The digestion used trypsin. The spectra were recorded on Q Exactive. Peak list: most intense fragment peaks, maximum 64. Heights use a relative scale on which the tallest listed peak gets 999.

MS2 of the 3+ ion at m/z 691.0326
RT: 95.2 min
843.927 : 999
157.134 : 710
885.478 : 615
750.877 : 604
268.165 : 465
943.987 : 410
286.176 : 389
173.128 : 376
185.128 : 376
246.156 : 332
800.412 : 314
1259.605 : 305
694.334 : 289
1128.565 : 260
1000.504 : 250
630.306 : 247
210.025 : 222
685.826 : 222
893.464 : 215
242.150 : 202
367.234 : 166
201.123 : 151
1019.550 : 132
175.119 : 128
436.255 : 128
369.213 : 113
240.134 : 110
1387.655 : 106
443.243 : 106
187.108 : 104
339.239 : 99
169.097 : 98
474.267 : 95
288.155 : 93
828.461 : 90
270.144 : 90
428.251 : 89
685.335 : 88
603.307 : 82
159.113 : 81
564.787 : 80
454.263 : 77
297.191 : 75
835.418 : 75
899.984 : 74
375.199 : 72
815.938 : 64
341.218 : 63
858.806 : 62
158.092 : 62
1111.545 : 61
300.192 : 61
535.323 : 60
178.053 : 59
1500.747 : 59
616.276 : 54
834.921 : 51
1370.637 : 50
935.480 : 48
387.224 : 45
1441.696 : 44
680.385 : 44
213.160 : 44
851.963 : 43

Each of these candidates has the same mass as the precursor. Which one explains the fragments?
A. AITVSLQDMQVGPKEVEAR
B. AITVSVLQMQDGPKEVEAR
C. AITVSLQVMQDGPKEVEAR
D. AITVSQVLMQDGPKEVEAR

Choose B, AITVSVLQMQDGPKEVEAR. Matching the b and y ions to the spectrum gives 14 for A, 23 for B, 19 for C and 19 for D.

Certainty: 99%
Peaks accounted for:
175.119,y1
246.156,y2
375.199,y3
474.267,y4
603.307,y5
828.461,y7
885.478,y8
443.243,y8²⁺
1000.504,y9
1128.565,y10
564.787,y10²⁺
1259.605,y11
630.306,y11²⁺
1387.655,y12
694.334,y12²⁺
1500.747,y13
750.877,y13²⁺
800.412,y14²⁺
843.927,y15²⁺
893.464,y16²⁺
943.987,y17²⁺
185.128,b2
286.176,b3
158.092,y1-NH3
1111.545,y10-NH3
1370.637,y12-NH3
685.335,y12-H2O²⁺
685.826,y12-NH3²⁺
834.921,y15-H2O²⁺
835.418,y15-NH3²⁺
935.480,y17-NH3²⁺
268.165,b3-H2O
367.234,b4-H2O
454.263,b5-H2O
157.134,a2
159.113,internal-VS-CO
169.097,internal-VS-H2O
173.128,internal-TV-CO
187.108,internal-VS
201.123,internal-TV
213.160,internal-VL
242.150,internal-LQ
270.144,internal-TVS-H2O
288.155,internal-TVS
300.192,internal-SVL
341.218,internal-VLQ
387.224,internal-TVSV
428.251,internal-SVLQ